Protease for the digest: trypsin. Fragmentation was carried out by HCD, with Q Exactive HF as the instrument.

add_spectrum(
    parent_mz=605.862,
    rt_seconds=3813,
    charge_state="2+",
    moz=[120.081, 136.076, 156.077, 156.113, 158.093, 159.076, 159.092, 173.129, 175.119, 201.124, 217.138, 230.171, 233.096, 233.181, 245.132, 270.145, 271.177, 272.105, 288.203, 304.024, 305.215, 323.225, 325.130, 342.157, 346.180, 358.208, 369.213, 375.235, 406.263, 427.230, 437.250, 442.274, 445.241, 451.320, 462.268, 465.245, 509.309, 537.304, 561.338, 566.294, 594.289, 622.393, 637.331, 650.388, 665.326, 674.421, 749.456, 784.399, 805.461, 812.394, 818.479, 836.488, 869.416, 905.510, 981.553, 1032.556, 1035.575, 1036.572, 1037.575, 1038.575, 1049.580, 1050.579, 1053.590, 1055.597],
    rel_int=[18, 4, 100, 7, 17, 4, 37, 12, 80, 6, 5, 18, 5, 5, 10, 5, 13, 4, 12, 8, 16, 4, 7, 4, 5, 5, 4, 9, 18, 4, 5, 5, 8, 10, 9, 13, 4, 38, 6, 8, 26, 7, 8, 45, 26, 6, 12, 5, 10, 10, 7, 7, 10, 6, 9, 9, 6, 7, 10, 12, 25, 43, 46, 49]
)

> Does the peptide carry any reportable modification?
Affirmative: a TMTpro tag on the N-terminus.

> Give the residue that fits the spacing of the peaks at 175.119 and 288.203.
The match is leucine or isoleucine (L/I): gap 113.084, residue mass 113.084.

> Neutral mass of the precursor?
1209.709 Da, where the mass equals 2 times (m/z − 1.00728).

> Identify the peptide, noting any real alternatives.
(tmtpro)-TMLVSSLR (99%)

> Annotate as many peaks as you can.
[(175.119, "y1"), (288.203, "y2"), (375.235, "y3"), (462.268, "y4"), (561.338, "y5"), (674.421, "y6"), (805.461, "y7"), (406.263, "b1"), (537.304, "b2"), (650.388, "b3"), (749.456, "b4"), (836.488, "b5"), (158.093, "y1-NH3"), (271.177, "y2-NH3"), (358.208, "y3-NH3"), (445.241, "y4-NH3"), (818.479, "b5-H2O"), (905.510, "b6-H2O"), (509.309, "a2"), (622.393, "a3"), (305.215, "cleaved tag")]

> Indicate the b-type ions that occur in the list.
b1, b2, b3, b4 and b5.

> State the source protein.
Pyruvate carboxylase, mitochondrial (Pc, P52873), residues 753 to 760.

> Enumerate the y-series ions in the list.
y1, y2, y3, y4, y5, y6 and y7.